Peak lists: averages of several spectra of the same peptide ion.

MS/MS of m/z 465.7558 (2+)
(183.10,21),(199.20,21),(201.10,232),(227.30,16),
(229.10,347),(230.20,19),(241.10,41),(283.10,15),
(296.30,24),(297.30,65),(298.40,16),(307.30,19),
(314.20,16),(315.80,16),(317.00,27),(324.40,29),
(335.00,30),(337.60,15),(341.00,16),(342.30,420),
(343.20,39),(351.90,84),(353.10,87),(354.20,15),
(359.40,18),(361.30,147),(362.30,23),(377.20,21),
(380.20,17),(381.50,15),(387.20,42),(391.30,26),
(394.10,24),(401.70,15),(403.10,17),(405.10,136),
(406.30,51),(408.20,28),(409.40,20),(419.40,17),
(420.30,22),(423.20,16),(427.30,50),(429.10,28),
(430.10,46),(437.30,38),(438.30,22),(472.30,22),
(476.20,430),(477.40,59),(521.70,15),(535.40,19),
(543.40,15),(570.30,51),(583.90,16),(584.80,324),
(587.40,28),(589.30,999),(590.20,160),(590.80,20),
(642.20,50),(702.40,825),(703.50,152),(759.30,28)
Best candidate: DLLIDWR [99%]
Modifications: none
Calculated monoisotopic mass: 929.4971 Da
Explained intensity: 71%
Organism: Escherichia coli
Marked peaks: y2 at 361.30, y3 at 476.20, y4 at 589.30, y5 at 702.40, y5++ at 351.90, y6++ at 408.20, b2 at 229.10, b3 at 342.30, b5 at 570.30, b4-H2O at 437.30, a2 at 201.10, a4 at 427.30, y2 iso1 at 362.30, y3 iso1 at 477.40, y4 iso1 at 590.20, y5 iso1 at 703.50

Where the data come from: Taxonomy: Escherichia coli. Fragmentation used: CID. Fragments were measured at unit resolution, so match them within 0.5 m/z.